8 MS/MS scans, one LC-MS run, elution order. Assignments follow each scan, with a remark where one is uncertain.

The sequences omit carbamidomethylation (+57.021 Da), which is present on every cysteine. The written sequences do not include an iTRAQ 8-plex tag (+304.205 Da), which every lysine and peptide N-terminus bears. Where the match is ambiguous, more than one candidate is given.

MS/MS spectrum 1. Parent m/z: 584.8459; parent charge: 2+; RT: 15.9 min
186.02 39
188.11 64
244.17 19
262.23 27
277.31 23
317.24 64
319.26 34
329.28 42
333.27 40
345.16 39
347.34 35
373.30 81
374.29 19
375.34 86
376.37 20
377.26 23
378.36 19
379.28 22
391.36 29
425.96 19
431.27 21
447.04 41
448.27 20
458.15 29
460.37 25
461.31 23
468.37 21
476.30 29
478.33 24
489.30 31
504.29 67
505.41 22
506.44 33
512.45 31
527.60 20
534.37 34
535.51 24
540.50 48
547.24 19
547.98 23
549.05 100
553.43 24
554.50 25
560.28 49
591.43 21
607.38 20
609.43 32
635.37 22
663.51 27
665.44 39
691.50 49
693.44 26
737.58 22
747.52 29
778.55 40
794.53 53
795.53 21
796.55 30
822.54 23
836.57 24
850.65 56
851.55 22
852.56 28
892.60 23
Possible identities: no reliable match

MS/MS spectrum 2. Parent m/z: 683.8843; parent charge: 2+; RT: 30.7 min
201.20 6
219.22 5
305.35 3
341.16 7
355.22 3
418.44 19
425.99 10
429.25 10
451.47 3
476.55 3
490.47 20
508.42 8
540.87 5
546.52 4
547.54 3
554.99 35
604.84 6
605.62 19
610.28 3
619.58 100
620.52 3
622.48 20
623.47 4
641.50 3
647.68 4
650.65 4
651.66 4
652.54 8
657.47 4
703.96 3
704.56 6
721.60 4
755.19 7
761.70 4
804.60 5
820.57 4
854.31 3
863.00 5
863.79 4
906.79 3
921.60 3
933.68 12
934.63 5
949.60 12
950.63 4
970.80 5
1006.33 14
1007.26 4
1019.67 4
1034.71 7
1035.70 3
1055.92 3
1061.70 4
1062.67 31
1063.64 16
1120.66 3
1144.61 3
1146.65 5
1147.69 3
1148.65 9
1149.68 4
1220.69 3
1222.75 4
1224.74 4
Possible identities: unknown

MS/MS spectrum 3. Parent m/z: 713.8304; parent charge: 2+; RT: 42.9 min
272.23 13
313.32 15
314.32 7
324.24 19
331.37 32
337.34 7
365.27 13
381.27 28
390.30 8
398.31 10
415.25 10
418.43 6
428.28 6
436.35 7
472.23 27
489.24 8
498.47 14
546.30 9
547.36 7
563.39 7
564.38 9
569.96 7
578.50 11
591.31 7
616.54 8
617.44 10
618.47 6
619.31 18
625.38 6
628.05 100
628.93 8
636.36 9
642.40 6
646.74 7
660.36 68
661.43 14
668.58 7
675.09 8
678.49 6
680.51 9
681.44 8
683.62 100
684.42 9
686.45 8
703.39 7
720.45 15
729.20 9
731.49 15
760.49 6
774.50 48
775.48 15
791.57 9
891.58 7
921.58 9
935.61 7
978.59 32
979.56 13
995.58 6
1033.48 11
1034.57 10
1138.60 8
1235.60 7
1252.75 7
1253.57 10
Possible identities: no peptide assigned

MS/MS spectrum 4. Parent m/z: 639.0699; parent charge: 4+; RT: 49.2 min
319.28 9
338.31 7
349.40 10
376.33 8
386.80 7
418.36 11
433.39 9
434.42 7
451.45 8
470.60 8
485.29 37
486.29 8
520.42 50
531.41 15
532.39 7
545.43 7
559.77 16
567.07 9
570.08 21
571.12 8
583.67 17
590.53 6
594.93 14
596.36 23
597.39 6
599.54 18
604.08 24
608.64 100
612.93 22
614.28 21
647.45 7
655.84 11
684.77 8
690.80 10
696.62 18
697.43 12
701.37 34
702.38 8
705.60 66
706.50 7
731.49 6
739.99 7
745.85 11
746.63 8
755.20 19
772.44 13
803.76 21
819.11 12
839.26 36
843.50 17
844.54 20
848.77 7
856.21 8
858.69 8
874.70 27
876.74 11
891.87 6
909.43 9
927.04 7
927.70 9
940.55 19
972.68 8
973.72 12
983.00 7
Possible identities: no reliable match

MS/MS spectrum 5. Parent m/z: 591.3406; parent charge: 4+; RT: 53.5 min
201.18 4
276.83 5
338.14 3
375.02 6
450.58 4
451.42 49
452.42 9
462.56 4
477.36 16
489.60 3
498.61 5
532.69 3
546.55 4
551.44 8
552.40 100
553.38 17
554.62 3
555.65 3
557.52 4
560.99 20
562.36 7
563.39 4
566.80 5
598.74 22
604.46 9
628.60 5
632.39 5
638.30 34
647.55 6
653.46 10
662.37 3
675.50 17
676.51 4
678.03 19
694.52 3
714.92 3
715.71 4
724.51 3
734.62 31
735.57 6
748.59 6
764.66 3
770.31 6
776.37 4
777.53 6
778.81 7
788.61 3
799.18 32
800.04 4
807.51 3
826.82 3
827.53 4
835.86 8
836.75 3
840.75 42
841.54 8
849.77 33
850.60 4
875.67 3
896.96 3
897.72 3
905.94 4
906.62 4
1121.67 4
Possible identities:
* GDVVLQSDHVIETLTK (prob. 95%)
Peaks accounted for: y1 (451.42), y1 isotope (452.42), b2 (477.36), y2 (552.40), y2 isotope (553.38), b9(2+) (628.60), b4 (675.50), b4 isotope (676.51), b10(2+) (678.03), b11(2+) (734.62), y4-H2O (748.59), b5 (788.61), b12(2+) (799.18), b13-H2O(2+) (840.75), b13(2+) (849.77)

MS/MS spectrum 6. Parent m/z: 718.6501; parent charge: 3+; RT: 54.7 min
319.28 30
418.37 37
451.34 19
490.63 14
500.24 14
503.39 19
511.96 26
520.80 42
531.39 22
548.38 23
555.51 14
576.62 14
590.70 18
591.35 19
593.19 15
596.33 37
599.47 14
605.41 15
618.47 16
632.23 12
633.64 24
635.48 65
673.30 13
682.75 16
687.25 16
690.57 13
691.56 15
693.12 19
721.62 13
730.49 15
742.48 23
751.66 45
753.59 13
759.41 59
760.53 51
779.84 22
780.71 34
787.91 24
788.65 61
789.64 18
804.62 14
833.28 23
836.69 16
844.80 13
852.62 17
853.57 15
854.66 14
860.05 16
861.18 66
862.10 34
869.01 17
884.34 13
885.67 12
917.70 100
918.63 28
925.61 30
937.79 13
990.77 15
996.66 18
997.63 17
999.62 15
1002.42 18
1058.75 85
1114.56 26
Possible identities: unknown

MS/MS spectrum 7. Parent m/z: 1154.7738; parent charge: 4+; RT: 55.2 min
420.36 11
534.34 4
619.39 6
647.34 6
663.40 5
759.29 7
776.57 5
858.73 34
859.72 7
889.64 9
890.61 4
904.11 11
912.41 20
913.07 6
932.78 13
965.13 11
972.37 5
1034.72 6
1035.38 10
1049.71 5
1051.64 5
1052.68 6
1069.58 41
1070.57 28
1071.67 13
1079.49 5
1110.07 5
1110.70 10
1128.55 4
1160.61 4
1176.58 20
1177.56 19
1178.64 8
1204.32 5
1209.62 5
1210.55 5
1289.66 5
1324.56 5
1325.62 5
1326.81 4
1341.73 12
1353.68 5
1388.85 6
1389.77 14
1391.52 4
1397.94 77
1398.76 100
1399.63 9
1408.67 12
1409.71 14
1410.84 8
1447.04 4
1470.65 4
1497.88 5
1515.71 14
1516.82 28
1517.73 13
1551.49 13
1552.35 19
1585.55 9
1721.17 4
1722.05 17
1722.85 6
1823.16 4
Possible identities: none found

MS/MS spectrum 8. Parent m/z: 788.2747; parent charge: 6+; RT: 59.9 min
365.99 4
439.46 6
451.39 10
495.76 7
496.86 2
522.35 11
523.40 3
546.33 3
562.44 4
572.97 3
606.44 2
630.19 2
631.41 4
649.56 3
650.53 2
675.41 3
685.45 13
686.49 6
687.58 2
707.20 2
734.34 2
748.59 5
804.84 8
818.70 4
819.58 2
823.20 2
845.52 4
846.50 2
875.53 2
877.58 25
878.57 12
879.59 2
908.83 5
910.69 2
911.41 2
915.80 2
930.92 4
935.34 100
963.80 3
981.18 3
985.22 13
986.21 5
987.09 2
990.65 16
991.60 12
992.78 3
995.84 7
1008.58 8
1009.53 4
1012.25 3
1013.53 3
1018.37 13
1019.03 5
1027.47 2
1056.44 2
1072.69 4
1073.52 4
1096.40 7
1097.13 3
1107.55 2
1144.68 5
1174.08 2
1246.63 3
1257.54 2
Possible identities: no peptide assigned

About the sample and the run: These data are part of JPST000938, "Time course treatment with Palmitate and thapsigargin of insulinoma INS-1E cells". The sample was obtained from Rattus rattus. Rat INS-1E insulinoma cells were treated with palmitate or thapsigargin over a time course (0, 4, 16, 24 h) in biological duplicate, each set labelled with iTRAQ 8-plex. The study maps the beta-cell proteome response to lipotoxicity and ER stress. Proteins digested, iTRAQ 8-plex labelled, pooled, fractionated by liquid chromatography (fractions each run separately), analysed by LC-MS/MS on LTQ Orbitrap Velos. Recorded for this sample: material: INS-1E insulinoma cells; strain: INS-1E. The digesting enzyme was trypsin. Mass spectrometer LTQ Orbitrap Velos, fragmentation CID. Fragment tolerance: 0.5 m/z.